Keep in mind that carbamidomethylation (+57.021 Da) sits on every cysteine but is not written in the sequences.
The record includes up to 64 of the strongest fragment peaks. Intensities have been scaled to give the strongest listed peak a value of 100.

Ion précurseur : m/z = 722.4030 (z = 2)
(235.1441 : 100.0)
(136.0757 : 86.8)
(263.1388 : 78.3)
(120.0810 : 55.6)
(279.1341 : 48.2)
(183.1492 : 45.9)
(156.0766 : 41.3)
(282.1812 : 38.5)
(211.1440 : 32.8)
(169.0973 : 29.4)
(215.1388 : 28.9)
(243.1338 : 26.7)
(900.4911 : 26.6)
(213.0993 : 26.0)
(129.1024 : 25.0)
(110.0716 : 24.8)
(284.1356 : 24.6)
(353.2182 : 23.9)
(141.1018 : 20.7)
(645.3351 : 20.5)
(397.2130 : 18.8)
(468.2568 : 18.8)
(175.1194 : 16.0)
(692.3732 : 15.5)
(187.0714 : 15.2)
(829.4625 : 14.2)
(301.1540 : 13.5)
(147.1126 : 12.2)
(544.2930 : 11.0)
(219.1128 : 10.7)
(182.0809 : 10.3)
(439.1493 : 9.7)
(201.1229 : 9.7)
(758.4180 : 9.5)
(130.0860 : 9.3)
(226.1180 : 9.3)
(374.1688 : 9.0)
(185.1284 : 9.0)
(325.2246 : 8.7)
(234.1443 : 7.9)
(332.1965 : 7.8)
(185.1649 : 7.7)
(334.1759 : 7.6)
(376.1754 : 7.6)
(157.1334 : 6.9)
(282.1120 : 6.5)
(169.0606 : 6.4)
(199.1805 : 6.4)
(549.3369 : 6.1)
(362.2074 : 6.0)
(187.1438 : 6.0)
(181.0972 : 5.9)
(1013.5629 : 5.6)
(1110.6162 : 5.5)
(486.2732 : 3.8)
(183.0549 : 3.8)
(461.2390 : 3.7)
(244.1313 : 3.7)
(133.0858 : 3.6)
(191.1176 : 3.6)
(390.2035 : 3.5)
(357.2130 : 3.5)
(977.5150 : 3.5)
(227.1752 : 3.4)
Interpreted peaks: y1 +H at 156.0766; y2 +G at 213.0993; y3 +A at 284.1356; y4 +L at 397.2130; y5 +F at 544.2930; y6 +T at 645.3351; y7 +L at 758.4180; y8 +A at 829.4625; y9 +A at 900.4911; y10 +L at 1013.5629; y11 +P at 1110.6162; b2 +YV at 263.1388; b3 +A at 334.1759; a2 at 235.1441; int AP-CO at 141.1018; int LA-CO at 157.1334; int AP at 169.0973; int PL-CO at 183.1492; int LA at 185.1284; int LT-CO at 187.1438; int PL at 211.1440; int LT at 215.1388; int APL at 282.1812; int FLA at 332.1965; int APLA at 353.2182; int AALT at 357.2130; int LTF at 362.2074; Imm-H at 110.0716; Imm-F at 120.0810; Imm-Y at 136.0757
Candidate: YVAPLAALTFLAGH
Match confidence: confident
Elemental formula: C70H106N16O17
Explained intensity: 70%
Observed mass: 1442.791 Da
Cleavage: one end was not made by the enzyme

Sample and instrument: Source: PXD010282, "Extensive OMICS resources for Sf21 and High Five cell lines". Species in the dataset: Spodoptera frugiperda and Trichoplusia ni. Conditions of this sample: strain: Sf21; material: cells; extract: tryptic peptides, high pH reversed-phase prefractionated; method: MaxQuant Andromeda peak list, HCD FTMS. Enzyme: trypsin. Multiply charged fragments may be listed at their singly charged m/z, since the data were charge-deconvoluted.